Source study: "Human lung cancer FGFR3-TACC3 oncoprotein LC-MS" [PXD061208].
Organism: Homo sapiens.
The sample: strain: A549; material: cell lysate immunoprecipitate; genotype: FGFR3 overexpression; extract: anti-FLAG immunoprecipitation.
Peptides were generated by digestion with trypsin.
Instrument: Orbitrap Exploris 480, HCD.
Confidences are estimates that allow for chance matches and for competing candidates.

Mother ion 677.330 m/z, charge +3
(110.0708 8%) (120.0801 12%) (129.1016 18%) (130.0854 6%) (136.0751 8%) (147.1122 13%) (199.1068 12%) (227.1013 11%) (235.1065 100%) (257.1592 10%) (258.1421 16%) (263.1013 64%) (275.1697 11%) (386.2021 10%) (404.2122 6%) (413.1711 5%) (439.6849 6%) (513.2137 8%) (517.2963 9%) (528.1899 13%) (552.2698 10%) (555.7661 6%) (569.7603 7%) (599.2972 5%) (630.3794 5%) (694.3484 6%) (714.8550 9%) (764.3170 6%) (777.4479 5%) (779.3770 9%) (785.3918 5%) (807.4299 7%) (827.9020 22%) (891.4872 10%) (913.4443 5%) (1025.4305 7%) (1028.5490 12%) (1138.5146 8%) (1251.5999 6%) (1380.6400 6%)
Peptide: DFLPEGEDVHNFLLEQK 0.99
Explained intensity: 80%; From protein: Eukaryotic translation initiation factor 4 gamma 3 (EIF4G3, O43432); Protein positions: 1385-1401; Order not shown by the fragments: D1-F2, G6-V9
Fragment assignments: immonium H = 110.0708 | immonium F = 120.0801 | y1-H2O = 129.1016 | y1-NH3 = 130.0854 | y1 = 147.1122 | PE-CO internal = 199.1068 | PE internal = 227.1013 | a2 = 235.1065 | y2-H2O = 257.1592 | y2-NH3 = 258.1421 | b2 = 263.1013 | y2 = 275.1697 | y3-H2O = 386.2021 | y3 = 404.2122 | y4 = 517.2963 | PEGED internal = 528.1899 | y14+++ = 552.2698 | y5 = 630.3794 | y12++ = 714.8550 | y6 = 777.4479 | y13++ = 779.3770 | y14++ = 827.9020 | y7 = 891.4872 | y8 = 1028.5490